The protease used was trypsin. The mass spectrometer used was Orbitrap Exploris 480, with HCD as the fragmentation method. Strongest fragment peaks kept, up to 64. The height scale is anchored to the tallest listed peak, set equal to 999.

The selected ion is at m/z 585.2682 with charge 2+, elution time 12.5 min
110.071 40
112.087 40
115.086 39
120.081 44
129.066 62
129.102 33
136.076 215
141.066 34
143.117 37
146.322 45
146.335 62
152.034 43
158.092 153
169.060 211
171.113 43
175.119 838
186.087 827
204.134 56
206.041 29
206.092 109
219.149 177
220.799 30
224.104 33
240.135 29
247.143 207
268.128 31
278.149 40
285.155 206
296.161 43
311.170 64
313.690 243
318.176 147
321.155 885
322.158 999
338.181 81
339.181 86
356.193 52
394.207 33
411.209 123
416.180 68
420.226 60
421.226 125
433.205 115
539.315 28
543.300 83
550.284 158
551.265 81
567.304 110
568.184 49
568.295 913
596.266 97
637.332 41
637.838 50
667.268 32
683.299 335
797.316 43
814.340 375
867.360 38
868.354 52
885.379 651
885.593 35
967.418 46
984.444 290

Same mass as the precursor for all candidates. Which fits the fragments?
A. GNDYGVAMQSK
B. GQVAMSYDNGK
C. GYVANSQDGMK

Choice B, GQVAMSYDNGK. The number of matched b and y ions is 0 for A, 11 for B and 1 for C.

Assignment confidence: very high
Fragment matches: y1-H2O = 129.102 | immonium Y = 136.076 | a2 = 158.092 | b2-NH3 = 169.060 | b2 = 186.087 | y2 = 204.134 | b3-NH3 = 268.128 | b3 = 285.155 | y3 = 318.176 | b4-H2O = 338.181 | b4 = 356.193 | y4-NH3 = 416.180 | y4 = 433.205 | y5 = 596.266 | y6 = 683.299 | y7-NH3 = 797.316 | y7 = 814.340 | y8-H2O = 867.360 | y8-NH3 = 868.354 | y8 = 885.379 | y9-NH3 = 967.418 | y9 = 984.444